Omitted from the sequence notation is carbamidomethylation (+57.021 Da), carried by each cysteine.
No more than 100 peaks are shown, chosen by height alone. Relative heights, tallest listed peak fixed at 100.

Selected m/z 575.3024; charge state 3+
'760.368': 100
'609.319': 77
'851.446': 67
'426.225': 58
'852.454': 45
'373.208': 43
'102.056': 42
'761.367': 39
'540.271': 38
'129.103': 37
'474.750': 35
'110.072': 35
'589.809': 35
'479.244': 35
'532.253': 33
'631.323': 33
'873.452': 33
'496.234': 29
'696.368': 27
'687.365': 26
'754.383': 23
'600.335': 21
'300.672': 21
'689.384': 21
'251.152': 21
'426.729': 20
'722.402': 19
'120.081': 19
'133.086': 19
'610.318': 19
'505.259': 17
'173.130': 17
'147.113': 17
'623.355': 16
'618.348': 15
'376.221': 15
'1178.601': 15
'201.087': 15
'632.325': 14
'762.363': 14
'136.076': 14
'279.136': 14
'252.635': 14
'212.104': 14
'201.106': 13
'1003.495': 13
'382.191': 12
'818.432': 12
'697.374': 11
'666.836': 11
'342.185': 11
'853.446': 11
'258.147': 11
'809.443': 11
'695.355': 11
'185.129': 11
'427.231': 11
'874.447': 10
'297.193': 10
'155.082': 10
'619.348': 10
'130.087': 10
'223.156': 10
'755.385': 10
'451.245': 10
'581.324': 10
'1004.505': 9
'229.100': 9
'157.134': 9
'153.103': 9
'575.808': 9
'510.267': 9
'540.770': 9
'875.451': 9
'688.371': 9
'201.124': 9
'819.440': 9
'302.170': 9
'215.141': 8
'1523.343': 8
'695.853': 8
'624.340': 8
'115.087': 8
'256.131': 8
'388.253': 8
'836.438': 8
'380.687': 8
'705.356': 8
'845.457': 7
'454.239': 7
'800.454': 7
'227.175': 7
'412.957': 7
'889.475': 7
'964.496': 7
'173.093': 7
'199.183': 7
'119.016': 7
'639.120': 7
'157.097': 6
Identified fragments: y(1) = 147.113, y(3) = 373.208, y(4) = 510.267, y(5) = 623.355, y(6) = 754.383, y(7) = 851.446, y(7)++ = 426.225, b(4) = 532.253, b(5) = 631.323, b(6) = 760.368, b(6)++ = 380.687, b(7) = 873.452, y(1)-H2O = 129.103, y(1)-NH3 = 130.087, y(2)-H2O = 258.147, b(6)-CH4SO = 696.368, a(7) = 845.457, internal LPM = 342.185, internal MLH = 382.191, internal PMLH = 479.244, immonium E = 102.056, immonium H = 110.072, y(7)++ isotope = 426.729, y(7)++ 2nd isotope = 427.231, b(5) isotope = 632.325, b(6)-CH4SO isotope = 697.374, y(6) isotope = 755.385, b(6) isotope = 761.367, b(6) 2nd isotope = 762.363, y(7) isotope = 852.454, b(7) isotope = 874.447, b(7) 2nd isotope = 875.451
Interpretation: M[Oxidation]REVVELPMLHPEK
Certainty: firm, 99%
Backbone bonds with an ion: 9 of 13
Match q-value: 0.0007
Source protein: AAA+ ATPase domain-containing protein (AXG93_4324s1190, A0A176W1N3)
Species: Marchantia polymorpha
Order not fixed by the main ion series: M1-V4, P12-E13

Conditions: The sample was obtained from Marchantia polymorpha. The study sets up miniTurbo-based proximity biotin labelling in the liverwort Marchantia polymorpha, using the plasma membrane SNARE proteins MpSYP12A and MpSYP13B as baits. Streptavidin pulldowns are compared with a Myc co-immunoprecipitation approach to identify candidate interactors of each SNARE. Protein digestion was performed with trypsin. Recorded with HCD fragmentation (instrument: Q Exactive).